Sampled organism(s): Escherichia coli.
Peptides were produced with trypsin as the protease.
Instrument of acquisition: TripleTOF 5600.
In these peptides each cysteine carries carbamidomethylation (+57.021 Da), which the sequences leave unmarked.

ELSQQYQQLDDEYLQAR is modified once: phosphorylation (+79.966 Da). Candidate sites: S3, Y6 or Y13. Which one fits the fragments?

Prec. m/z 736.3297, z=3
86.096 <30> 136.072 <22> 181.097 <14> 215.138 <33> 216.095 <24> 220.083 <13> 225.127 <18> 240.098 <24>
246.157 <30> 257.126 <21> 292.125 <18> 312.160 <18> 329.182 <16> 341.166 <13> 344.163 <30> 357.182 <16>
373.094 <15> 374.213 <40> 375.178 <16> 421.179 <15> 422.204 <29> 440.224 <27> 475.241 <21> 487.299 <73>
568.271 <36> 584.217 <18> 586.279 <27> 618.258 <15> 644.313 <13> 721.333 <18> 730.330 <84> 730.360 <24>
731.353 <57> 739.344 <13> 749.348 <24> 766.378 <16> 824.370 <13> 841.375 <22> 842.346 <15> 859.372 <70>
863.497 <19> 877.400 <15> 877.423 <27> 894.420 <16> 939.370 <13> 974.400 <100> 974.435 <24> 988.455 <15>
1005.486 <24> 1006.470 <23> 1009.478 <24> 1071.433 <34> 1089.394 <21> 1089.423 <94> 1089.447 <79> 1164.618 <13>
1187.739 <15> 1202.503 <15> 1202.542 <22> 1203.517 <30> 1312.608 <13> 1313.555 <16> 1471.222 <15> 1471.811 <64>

Judged by b6 at 749.348, y6 at 859.372 and y8 at 1089.423, the fit is to Y13 and not to Y6. There is a fit between b5 at 586.279, y6 at 859.372 and y8 at 1089.423 and Y13, and none between b5 at 586.279, y6 at 859.372 and y8 at 1089.423 and S3. The modified residue is Y13: ELSQQYQQLDDEY(ph)LQAR.

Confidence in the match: secure
Peaks accounted for:
974.400: y7
1089.423: y8
730.330: y5
487.299: y4
859.372: y6
374.213: y3
568.271: b5-H2O
215.138: a2
86.096: immonium L/I
246.157: y2
586.279: b5
749.348: b6
257.126: internal QQ
225.127: b2-H2O
312.160: b3-H2O
329.182: internal LSQ
1313.555: y10-NH3
421.179: y6-H2O^2
877.400: b7
842.346: y6-NH3
1202.503: y9